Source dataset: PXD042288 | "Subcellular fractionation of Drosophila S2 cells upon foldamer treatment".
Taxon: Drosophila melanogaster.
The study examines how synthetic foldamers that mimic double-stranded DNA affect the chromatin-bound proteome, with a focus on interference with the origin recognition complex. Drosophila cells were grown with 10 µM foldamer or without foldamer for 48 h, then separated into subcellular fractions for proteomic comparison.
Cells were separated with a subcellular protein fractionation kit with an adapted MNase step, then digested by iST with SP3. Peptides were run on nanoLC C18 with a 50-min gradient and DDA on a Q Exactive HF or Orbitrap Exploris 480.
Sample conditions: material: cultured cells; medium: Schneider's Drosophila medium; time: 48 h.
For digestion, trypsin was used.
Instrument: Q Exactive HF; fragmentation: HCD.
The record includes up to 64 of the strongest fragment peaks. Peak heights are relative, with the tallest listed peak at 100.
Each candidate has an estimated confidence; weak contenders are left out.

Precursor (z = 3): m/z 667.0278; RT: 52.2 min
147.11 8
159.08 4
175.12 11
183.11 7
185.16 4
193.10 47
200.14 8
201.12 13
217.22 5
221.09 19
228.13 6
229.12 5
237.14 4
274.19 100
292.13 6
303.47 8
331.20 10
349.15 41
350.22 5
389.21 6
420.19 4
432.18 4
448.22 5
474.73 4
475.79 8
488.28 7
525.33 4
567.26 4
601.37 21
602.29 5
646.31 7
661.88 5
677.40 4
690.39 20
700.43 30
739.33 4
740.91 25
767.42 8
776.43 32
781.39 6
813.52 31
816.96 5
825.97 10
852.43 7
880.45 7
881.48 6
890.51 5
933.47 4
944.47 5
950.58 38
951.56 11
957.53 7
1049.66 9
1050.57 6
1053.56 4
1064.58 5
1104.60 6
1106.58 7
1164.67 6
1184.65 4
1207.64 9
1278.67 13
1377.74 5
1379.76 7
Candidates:
1. GYQVATGGTDVHLVLVDVR 0.99
Precursor error: +4.1 ppm | Share of listed intensity explained: 73% | Measured neutral mass: 1998.062 Da | Order not shown by the fragments: G1-Y2, G8-T9
Assignments:
- 274.19: y2
- 193.10: a2
- 349.15: b3
- 950.58: y8
- 776.43: y15++
- 813.52: y7
- 700.43: y6
- 740.91: y14++
- 601.37: y5
- 690.39: y13++
- 221.09: b2
- 175.12: y1
- 825.97: y16++
- 1049.66: y9
- 200.14: QV-CO internal
- 475.79: y8++
- 767.42: y15-H2O++
- 488.28: y4
- 1379.76: y13
- 881.48: y17-NH3++
- 389.21: y3
- 228.13: QV internal
- 1164.67: y10
- 292.13: YQ internal
- 661.88: y12++
- 602.29: b6-H2O
- 448.22: b4
- 350.22: VHL internal
- 816.96: y16-H2O++
- 237.14: VH internal
- 525.33: y9++
- 159.08: TG internal